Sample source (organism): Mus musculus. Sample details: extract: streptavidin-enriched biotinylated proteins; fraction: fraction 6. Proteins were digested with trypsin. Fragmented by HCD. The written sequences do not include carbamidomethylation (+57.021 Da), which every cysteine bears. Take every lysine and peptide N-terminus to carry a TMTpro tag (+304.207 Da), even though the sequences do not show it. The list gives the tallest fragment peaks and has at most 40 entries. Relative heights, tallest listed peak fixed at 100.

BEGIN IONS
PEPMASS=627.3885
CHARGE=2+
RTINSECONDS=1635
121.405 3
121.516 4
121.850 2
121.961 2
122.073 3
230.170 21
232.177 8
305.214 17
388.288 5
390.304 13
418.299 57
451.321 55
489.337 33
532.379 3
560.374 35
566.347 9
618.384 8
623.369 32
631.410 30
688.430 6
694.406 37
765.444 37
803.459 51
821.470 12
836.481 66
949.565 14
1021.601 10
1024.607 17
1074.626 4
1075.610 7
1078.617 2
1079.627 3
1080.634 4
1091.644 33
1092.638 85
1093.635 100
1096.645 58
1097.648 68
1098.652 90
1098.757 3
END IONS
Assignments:
- 451.321: y(1) +K
- 566.347: y(2) +D
- 623.369: y(3) +G
- 694.406: y(4) +A
- 765.444: y(5) +A
- 836.481: y(6) +A
- 418.299: b(1) +L
- 489.337: b(2) +A
- 560.374: b(3) +A
- 631.410: b(4) +A
- 688.430: b(5) +G
- 803.459: b(6) +D
- 390.304: a(1)
- 532.379: a(3)
- 618.384: p-H2O++
- 305.214: tag ion
Ranked matches:
- LAAAGDK, probability 99%
Chemical formula: C43[13C]14H98N10[15N]4O16; Calculated monoisotopic mass: 1252.7636 Da; Mass error: -0.9 ppm; Share of listed intensity explained: 47%; Bond coverage: 6 of 6; Protein's organism: Mus musculus; Neutral mass: 1252.762 Da; Residues whose order the peaks leave open: none